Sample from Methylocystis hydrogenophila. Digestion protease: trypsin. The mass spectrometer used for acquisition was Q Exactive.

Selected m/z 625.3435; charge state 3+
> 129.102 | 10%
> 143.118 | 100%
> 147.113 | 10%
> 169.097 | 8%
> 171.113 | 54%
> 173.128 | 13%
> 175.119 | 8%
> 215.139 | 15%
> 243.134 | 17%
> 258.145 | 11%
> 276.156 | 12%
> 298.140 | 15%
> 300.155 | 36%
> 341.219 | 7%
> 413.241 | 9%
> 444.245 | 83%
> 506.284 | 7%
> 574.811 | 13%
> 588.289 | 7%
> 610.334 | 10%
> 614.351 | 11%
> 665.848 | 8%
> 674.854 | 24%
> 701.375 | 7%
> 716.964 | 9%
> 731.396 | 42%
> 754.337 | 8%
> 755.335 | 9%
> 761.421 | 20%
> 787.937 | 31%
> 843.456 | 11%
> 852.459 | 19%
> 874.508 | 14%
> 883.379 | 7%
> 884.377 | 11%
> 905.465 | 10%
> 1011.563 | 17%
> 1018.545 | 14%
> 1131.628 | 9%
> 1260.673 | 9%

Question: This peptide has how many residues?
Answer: Length: 17 residues.

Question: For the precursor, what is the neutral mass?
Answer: 1873.009 Da. Working: subtract the proton mass 1.00728 from the m/z, then multiply by 3.

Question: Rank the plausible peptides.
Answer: GLELIEAHHLFGIPAEK
Estimated probability: 0.99

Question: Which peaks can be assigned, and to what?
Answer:
| m/z | ion |
|---|---|
| 129.102 | y1-H2O |
| 143.118 | a2 |
| 147.113 | y1 |
| 169.097 | internal-PA |
| 171.113 | b2 |
| 215.139 | internal-LE-CO |
| 243.134 | internal-LE |
| 258.145 | y2-H2O |
| 276.156 | y2 |
| 298.140 | internal-PAE |
| 300.155 | b3 |
| 413.241 | b4 |
| 444.245 | y4 |
| 506.284 | y9++ |
| 574.811 | y10++ |
| 610.334 | y11++ |
| 614.351 | y6 |
| 665.848 | y12-H2O++ |
| 674.854 | y12++ |
| 731.396 | y13++ |
| 761.421 | y7 |
| 787.937 | y14++ |
| 843.456 | y15-H2O++ |
| 852.459 | y15++ |
| 874.508 | y8 |
| 1011.563 | y9 |
| 1260.673 | b11 |

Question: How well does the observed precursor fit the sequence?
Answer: The theoretical m/z is 625.3439, which gives an error of -0.6 ppm.

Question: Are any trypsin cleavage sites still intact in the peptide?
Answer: Zero missed sites.